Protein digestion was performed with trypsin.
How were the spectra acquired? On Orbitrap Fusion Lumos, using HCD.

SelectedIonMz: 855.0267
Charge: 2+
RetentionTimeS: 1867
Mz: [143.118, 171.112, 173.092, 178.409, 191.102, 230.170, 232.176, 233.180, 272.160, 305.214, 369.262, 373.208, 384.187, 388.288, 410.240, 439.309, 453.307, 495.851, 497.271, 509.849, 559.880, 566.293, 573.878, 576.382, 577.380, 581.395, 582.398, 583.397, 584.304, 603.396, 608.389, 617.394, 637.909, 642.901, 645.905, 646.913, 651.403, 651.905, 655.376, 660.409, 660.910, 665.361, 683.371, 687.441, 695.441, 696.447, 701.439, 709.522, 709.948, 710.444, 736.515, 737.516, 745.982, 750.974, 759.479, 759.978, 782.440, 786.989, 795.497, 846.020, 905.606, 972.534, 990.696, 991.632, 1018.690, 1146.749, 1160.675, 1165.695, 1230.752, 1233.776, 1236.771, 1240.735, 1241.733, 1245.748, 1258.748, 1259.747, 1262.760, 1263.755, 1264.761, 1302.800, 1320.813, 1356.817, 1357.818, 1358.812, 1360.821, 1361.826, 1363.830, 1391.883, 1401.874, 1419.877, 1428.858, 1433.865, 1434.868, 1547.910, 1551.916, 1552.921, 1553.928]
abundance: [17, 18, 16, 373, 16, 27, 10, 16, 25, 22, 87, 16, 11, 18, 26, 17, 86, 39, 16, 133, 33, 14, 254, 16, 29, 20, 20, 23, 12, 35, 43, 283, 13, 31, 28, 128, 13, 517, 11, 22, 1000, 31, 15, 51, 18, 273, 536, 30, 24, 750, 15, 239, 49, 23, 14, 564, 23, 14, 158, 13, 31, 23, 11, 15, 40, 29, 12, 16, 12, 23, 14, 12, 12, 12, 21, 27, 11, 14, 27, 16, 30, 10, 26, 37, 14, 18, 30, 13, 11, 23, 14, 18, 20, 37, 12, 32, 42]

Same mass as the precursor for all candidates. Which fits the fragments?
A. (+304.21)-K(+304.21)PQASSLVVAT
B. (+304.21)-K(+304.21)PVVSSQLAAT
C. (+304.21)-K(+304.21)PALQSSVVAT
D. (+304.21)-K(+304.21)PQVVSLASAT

C, namely (+304.21)-K(+304.21)PALQSSVVAT.

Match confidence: very high
Peak labels: 191.102: y2; 972.534: y10; 737.516: b1; 905.606: b3; 1018.690: b4; 1146.749: b5; 573.878: b5^2; 1233.776: b6; 617.394: b6^2; 1320.813: b7; 660.910: b7^2; 1419.877: b8; 710.444: b8^2; 759.978: b9^2; 795.497: b10^2; 173.092: y2-H2O; 272.160: y3-H2O; 608.389: b6-H2O^2; 1302.800: b7-H2O; 651.905: b7-H2O^2; 1401.874: b8-H2O; 701.439: b8-H2O^2; 750.974: b9-H2O^2; 786.989: b10-NH3^2; 709.522: a1; 990.696: a4; 1391.883: a8; 846.020: precursor-H2O^2; 143.118: int. VA-CO; 171.112: int. VA; 373.208: int. SSVV; 410.240: int. PALQ; 497.271: int. PALQS; 584.304: int. PALQSS; 305.214: whole tag